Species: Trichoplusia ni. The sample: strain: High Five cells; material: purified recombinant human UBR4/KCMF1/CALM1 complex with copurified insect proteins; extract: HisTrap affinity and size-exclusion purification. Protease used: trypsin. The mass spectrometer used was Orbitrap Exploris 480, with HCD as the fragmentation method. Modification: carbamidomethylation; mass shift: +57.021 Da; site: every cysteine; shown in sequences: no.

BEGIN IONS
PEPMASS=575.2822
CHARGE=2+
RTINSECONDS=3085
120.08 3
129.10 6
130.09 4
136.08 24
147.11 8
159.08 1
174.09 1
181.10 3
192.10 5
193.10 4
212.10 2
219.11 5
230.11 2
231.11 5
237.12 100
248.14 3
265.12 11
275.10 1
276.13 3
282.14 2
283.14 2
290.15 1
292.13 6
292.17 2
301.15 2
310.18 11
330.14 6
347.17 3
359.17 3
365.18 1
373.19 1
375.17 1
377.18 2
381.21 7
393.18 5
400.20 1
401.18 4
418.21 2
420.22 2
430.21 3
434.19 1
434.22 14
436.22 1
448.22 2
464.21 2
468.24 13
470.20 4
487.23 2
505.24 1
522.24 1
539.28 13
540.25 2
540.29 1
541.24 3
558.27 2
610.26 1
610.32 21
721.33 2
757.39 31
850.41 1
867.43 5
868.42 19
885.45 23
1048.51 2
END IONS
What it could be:
1) TYQFAASAYK | 99%
Modifications: none; Chemical formula: C54H76N12O16; Explained intensity: 84%; Observed mass: 1148.550 Da; Order not fixed by the main ion series: none
Ion assignments:
m/z 237.12: a2
m/z 757.39: y7
m/z 136.08: immonium Y
m/z 885.45: y8
m/z 610.32: y6
m/z 868.42: y8-NH3
m/z 434.22: y8-H2O²⁺
m/z 468.24: y4
m/z 539.28: y5
m/z 265.12: b2
m/z 310.18: y2
m/z 147.11: y1
m/z 381.21: y3
m/z 129.10: y1-H2O
m/z 292.13: internal YQ
m/z 393.18: b3
m/z 867.43: y8-H2O
m/z 219.11: internal FA
m/z 130.09: y1-NH3
m/z 120.08: immonium F
m/z 248.14: internal QF-CO
m/z 347.17: internal QFA
m/z 276.13: internal QF
m/z 301.15: internal AASA
m/z 230.11: internal AAS
m/z 212.10: internal AAS-H2O
m/z 418.21: internal QFAA
m/z 1048.51: y9
m/z 292.17: y2-H2O
m/z 377.18: internal FAAS
m/z 290.15: internal FAA
m/z 375.17: b3-H2O
m/z 159.08: internal AS
m/z 522.24: b4-H2O
m/z 365.18: a3